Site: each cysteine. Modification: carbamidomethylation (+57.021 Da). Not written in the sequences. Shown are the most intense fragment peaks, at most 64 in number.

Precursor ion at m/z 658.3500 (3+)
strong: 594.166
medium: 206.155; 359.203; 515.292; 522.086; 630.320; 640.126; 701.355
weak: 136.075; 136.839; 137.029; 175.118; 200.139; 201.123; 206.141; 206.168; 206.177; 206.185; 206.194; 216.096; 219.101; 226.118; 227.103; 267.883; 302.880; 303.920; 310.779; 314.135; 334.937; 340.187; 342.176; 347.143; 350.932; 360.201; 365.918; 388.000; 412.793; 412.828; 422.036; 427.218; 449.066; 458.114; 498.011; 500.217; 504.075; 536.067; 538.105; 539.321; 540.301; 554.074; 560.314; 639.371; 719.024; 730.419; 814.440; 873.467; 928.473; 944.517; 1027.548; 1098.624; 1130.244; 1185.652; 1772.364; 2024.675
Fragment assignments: {"515.292": "y5+", "630.320": "y6+", "701.355": "y7+", "359.203": "y3+", "136.075": "Y immonium", "175.118": "y1+", "639.371": "b6+", "540.301": "b5+", "814.440": "y8+", "342.176": "y3-NH3+", "314.135": "b3+", "873.467": "b8+", "340.187": "internal-PQ(deam)L", "1027.548": "b10-H2O+", "928.473": "y9+", "944.517": "b9+", "427.218": "b4+"}
Putative IDs:
- SPQ(deam)LLVYAATNLADGVPSR [strong, 95%]
Precursor error: +0.8 ppm; Share of listed intensity explained: 28%; Bonds covered: 13 of 18; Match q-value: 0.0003

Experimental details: The sample analysed here came from Mus musculus. Recorded for this sample: genotype: wild type; treatment: IgG control pull-down. Digestion: trypsin. Mass spectrometer: Q Exactive. Fragmentation method: HCD.